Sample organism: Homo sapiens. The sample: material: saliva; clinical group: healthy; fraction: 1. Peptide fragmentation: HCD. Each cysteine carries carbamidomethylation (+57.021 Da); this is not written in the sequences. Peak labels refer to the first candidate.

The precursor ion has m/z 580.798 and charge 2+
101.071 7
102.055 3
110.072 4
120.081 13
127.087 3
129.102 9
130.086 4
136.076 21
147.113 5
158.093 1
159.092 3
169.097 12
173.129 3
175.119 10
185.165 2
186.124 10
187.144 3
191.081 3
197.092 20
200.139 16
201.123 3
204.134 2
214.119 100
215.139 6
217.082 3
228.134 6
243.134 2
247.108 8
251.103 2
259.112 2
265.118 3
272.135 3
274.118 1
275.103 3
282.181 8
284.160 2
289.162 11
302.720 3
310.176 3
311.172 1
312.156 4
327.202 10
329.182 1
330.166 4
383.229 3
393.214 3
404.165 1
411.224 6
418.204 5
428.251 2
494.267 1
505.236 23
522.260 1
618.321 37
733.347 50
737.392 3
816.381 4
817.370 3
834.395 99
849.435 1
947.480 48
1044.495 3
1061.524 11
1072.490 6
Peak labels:
214.12 b2
834.40 y7
733.35 y6
947.48 y8
618.32 y5
505.24 y4
197.09 b2-NH3
200.14 internal-NI-CO
1061.52 y9
289.16 y2
186.12 a2
175.12 y1
327.20 b3
411.22 b4-NH3
228.13 internal-NI
215.14 internal-IT
418.20 y3
312.16 internal-ITD-H2O
816.38 y7-H2O
330.17 internal-ITD
173.13 internal-LS-CO
187.14 internal-IT-CO
817.37 y7-NH3
272.14 y2-NH3
102.06 Imm-E
1044.50 y9-NH3
201.12 internal-LS
217.08 internal-TD
310.18 b3-NH3
428.25 b4
311.17 internal-NIT-H2O
329.18 internal-NIT
522.26 y9-H2O++
158.09 y1-NH3
Top hit: VNITDLSENR [99%]
PTMs: none
Formula: C47H81N15O19
Calculated monoisotopic mass: 1159.5833 Da
Share of listed intensity explained: 78%
Precursor neutral mass: 1159.581 Da
Residues the ladder does not order: none